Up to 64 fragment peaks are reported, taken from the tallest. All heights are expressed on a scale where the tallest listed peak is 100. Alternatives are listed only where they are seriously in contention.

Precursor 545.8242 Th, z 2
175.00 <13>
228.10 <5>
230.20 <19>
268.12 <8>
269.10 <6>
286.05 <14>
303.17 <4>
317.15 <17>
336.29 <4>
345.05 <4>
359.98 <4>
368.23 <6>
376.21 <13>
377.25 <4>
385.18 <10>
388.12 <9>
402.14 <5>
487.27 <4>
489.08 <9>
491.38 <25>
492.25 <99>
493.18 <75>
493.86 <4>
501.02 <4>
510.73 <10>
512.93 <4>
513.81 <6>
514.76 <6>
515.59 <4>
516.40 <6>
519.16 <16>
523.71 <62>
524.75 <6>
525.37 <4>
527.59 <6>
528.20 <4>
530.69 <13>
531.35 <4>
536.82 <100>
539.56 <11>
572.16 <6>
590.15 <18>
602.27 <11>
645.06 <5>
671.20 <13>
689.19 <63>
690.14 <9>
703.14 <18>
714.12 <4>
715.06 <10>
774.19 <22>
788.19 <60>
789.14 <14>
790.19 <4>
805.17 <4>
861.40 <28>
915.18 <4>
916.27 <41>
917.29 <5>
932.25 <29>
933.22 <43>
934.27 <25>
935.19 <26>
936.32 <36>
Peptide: (tmt)-SATTVVQR (almost certain)
Elemental formula: C43[13C]4H84N13[15N]O15 | Monoisotopic mass: 1089.6345 Da | Backbone bonds with an ion: 7 of 7 | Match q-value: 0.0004 | Source protein: Meiosis regulator and mRNA stability factor 1 (Marf1, Q8BJ34) | Species: Mus musculus | Neutral mass: 1089.634 Da
Peak identities: 536.82 is prec-18^2, 689.19 is b5, 788.19 is b6, 916.27 is b7, 774.19 is y7, 703.14 is y6, 590.15 is b4, 317.15 is b1, 789.14 is b6 iso1, 175.00 is y1, 671.20 is b5-18, 602.27 is y5, 388.12 is b2, 690.14 is b5 iso1, 489.08 is b3, 572.16 is b4-18, 402.14 is y3, 917.29 is b7 iso1, 359.98 is a2, 501.02 is y4, 303.17 is y2

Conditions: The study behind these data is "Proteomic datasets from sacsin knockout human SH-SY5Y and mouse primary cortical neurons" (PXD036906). Sample: Mus musculus. Proteins were proteolysed with trypsin. The fragments were produced by CID. Expect fragment mass errors of up to 0.5 m/z.